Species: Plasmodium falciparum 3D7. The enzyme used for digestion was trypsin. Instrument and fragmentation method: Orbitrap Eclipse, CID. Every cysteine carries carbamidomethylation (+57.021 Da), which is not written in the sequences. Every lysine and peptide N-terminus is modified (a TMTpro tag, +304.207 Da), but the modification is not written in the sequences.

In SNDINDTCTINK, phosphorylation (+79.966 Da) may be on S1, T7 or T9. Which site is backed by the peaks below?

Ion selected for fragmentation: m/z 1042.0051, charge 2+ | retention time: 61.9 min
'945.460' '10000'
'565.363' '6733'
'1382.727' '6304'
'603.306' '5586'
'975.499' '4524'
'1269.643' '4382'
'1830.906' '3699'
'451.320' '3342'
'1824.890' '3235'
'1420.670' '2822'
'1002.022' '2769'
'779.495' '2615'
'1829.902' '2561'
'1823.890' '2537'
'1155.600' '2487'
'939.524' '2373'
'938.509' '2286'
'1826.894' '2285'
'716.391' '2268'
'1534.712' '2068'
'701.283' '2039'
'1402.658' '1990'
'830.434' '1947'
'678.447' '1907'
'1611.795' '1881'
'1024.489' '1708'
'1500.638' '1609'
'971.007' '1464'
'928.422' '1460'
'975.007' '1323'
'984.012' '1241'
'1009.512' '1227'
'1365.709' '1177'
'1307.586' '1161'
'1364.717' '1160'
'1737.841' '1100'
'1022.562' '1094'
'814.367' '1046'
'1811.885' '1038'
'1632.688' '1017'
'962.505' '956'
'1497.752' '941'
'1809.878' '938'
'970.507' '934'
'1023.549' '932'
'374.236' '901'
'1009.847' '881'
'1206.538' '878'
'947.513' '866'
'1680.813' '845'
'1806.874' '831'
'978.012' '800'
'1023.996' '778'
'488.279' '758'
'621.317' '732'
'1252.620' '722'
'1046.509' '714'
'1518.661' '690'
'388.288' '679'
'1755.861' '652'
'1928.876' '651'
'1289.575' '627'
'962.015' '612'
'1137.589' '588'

What is seen for y7 at 1155.600, y8 at 1269.643 and y9 at 1382.727 fits S1 and does not fit T7. y4 at 779.495, y8 at 1269.643 and y9 at 1382.727 can be explained by S1 but not by T9. Answer: S1 (S[Phospho]NDINDTCTINK).

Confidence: 99%
Peak labels:
  451.320 y1
  488.279 b2-H3PO4
  565.363 y2
  603.306 b3-H3PO4
  678.447 y3
  701.283 b3
  716.391 b4-H3PO4
  779.495 y4
  814.367 b4
  830.434 b5-H3PO4
  939.524 y5
  945.460 b6-H3PO4
  1022.562 y6-H2O
  1023.549 y6-NH3
  1046.509 b7-H3PO4
  1137.589 y7-H2O
  1155.600 y7
  1206.538 b8-H3PO4
  1252.620 y8-NH3
  1269.643 y8
  1307.586 b9-H3PO4
  1364.717 y9-H2O
  1365.709 y9-NH3
  1382.727 y9
  1420.670 b10-H3PO4
  1497.752 y10
  1500.638 b10-H2O
  1534.712 b11-H3PO4
  1611.795 y11
  1632.688 b11